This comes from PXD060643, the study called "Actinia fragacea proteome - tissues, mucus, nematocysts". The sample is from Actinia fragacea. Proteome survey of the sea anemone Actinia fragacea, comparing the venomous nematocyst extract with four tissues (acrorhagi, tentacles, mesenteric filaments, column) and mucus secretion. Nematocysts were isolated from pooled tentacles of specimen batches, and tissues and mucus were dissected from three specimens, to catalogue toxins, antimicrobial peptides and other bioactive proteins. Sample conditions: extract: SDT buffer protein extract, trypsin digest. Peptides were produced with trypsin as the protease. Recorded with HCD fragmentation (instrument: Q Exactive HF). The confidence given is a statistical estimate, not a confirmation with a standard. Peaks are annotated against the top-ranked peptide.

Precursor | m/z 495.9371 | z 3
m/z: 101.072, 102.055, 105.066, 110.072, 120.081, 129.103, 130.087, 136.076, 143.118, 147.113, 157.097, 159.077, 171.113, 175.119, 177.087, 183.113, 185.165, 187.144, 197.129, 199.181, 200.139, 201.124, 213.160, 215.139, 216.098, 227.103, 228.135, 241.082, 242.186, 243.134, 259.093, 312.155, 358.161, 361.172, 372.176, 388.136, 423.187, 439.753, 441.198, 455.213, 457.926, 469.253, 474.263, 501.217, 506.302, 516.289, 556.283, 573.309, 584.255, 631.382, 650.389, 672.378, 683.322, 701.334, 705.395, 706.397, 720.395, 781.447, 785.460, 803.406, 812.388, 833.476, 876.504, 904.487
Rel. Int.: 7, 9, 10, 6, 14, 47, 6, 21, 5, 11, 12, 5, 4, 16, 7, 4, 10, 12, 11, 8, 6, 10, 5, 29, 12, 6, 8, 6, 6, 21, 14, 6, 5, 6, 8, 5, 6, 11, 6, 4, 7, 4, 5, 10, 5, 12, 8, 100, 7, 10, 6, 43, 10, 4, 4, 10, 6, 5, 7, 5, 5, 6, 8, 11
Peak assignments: 175.12 is y1 +R; 516.29 is y4 +NNL; 573.31 is y5 +G; 672.38 is y6 +V; 785.46 is y7 +L; 243.13 is b2 +LE; 372.18 is b3 +E; 501.22 is b4 +E; 701.33 is b6 +VT; 556.28 is y5-NH3; 683.32 is b6-H2O; 215.14 is a2; 358.16 is int(EEV); 388.14 is int(EEE); 102.06 is Imm-E
Peptide call: LEEEVTLVGNNLR - 0.99
Modified residues: none
Calculated monoisotopic mass: 1484.7835 Da
Precursor mass error: +4.0 ppm
Intensity explained: 41%
Source protein: Tropomyosin-like (LOC116303629, A0A6P8IPS3)
Residues: 151-163
Peptide ends: one end was not made by the enzyme
Order not fixed by the main ion series: L1-E2, V5-T6, N10-L12